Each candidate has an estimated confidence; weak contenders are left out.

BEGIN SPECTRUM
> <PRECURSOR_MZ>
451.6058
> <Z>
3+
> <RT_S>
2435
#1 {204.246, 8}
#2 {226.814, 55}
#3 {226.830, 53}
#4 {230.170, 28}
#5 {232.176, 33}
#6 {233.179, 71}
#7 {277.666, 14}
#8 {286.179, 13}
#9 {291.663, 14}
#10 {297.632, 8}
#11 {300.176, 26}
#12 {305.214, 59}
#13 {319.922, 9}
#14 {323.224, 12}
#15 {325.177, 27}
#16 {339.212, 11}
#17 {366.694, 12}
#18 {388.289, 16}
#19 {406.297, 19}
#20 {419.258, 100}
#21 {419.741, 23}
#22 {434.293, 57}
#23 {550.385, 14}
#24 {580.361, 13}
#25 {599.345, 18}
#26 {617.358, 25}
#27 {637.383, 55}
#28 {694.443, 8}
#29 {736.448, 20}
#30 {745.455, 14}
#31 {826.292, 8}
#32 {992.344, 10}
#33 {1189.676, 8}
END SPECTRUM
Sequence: [+304.2071]-NPTVGEK[+304.2071]
Confidence: 0.95
Lower-ranked matches: nothing close
Mods: a TMTpro tag on the N-terminus and a TMTpro tag on K7
Elemental formula: C47[13C]14H103N11[15N]4O18
Calculated mass: 1351.7957 Da
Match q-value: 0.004
Protein match: Mvk protein (mvk, Q6MMJ8)
Protein's organism: Bdellovibrio bacteriovorus
Observed mass: 1351.796 Da
Peak identities:
cleaved tag: 305.214
b(1): 419.258
y(1)-NH3: 434.293
y(2): 580.361
b(3)-H2O: 599.345
b(3): 617.358
y(3): 637.383
y(4): 736.448

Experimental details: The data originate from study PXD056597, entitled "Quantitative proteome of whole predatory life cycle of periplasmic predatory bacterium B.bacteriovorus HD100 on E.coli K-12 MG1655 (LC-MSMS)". This sample is of Bdellovibrio bacteriovorus HD100 origin. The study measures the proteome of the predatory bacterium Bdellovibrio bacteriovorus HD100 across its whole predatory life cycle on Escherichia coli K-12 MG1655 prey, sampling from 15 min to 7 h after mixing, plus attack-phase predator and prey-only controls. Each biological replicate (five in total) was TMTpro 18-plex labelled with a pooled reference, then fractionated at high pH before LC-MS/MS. Experimental condition: strain: HD100 and K-12 MG1655; material: cell pellet; genotype: wild type; medium: Ca/HEPES buffer. The proteins underwent trypsin digestion. MS/MS acquired on Orbitrap Fusion Lumos.